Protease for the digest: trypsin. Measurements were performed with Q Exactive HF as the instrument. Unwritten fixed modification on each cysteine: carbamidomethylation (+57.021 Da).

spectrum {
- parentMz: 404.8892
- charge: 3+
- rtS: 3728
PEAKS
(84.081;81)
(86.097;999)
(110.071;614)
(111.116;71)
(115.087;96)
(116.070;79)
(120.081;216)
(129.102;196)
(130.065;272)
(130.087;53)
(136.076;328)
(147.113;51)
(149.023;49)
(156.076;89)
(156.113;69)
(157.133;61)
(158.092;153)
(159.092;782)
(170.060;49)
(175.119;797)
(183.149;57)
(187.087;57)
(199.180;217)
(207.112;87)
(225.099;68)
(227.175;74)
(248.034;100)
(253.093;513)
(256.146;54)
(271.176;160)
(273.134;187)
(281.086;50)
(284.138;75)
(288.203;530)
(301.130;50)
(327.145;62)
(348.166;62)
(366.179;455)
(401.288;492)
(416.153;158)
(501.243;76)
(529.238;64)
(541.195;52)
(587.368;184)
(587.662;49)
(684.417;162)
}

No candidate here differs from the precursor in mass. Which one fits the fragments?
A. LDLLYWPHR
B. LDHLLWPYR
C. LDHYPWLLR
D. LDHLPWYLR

Choice C (LDHYPWLLR). Count the b and y ions that match: 1 for A, 2 for B, 7 for C and 3 for D.

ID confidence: 0.99
Peaks accounted for: L/I immonium at 86.097 | H immonium at 110.071 | Y immonium at 136.076 | y(1)-NH3 at 158.092 | W immonium at 159.092 | y(1) at 175.119 | internal LL-CO at 199.180 | internal DH-CO at 225.099 | internal LL at 227.175 | internal DH at 253.093 | internal PW-CO at 256.146 | y(2)-NH3 at 271.176 | internal HY-CO at 273.134 | internal PW at 284.138 | y(2) at 288.203 | internal HY at 301.130 | b(3)-H2O at 348.166 | b(3) at 366.179 | y(3) at 401.288 | internal DHY at 416.153 | a(4) at 501.243 | b(4) at 529.238 | y(4) at 587.368 | y(5) at 684.417